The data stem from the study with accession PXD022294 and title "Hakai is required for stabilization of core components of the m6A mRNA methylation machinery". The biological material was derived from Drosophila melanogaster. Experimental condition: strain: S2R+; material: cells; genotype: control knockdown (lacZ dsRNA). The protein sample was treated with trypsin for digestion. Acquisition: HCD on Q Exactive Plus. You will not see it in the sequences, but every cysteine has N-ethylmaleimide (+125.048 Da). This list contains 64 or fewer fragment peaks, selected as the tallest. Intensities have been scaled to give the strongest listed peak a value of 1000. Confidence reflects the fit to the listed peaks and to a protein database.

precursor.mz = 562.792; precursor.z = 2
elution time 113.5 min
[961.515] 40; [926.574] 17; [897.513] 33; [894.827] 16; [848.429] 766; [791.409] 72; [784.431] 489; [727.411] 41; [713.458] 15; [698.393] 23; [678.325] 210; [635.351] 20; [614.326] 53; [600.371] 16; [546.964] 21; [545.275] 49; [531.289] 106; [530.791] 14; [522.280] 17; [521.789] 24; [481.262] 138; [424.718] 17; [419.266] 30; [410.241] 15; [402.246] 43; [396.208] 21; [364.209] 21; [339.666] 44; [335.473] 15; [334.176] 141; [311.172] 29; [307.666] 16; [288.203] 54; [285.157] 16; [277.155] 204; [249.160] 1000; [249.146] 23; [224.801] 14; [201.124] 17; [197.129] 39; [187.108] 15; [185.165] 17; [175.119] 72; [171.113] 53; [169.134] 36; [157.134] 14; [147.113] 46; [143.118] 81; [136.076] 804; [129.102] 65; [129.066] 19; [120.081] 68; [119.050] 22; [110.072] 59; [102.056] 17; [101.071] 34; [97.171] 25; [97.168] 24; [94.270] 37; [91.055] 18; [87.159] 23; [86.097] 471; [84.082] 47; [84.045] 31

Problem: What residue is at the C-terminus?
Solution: Arginine (R).

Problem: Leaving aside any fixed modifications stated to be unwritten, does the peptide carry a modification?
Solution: Yes, the peptide carries oxidation on M5.

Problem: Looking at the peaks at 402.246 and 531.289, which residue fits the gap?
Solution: For a gap of 129.043, the match is glutamate (E), with residue mass 129.043.

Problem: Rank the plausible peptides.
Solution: YLGLM[Oxidation]ENLR, probability 0.99

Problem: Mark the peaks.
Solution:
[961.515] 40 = y8; [926.574] 17 = ?; [897.513] 33 = y8-CH4SO; [894.827] 16 = ?; [848.429] 766 = y7; [791.409] 72 = y6; [784.431] 489 = y7-CH4SO; [727.411] 41 = y6-CH4SO; [713.458] 15 = ?; [698.393] 23 = ?; [678.325] 210 = y5; [635.351] 20 = ?; [614.326] 53 = y5-CH4SO; [600.371] 16 = ?; [546.964] 21 = ?; [545.275] 49 = ?; [531.289] 106 = y4; [530.791] 14 = precursor-CH4SO++; [522.280] 17 = ?; [521.789] 24 = ?; [481.262] 138 = y8++; [424.718] 17 = y7++; [419.266] 30 = ?; [410.241] 15 = ?; [402.246] 43 = y3; [396.208] 21 = y6++; [364.209] 21 = y6-CH4SO++; [339.666] 44 = y5++; [335.473] 15 = ?; [334.176] 141 = b3; [311.172] 29 = ?; [307.666] 16 = y5-CH4SO++; [288.203] 54 = y2; [285.157] 16 = ?; [277.155] 204 = b2; [249.160] 1000 = a2; [249.146] 23 = ?; [224.801] 14 = ?; [201.124] 17 = ?; [197.129] 39 = ?; [187.108] 15 = ?; [185.165] 17 = ?; [175.119] 72 = y1; [171.113] 53 = internal LG; [169.134] 36 = ?; [157.134] 14 = ?; [147.113] 46 = ?; [143.118] 81 = internal LG-CO; [136.076] 804 = imm Y; [129.102] 65 = ?; [129.066] 19 = ?; [120.081] 68 = ?; [119.050] 22 = ?; [110.072] 59 = ?; [102.056] 17 = imm E; [101.071] 34 = ?; [97.171] 25 = ?; [97.168] 24 = ?; [94.270] 37 = ?; [91.055] 18 = ?; [87.159] 23 = ?; [86.097] 471 = imm L/I; [84.082] 47 = ?; [84.045] 31 = imm E-H2O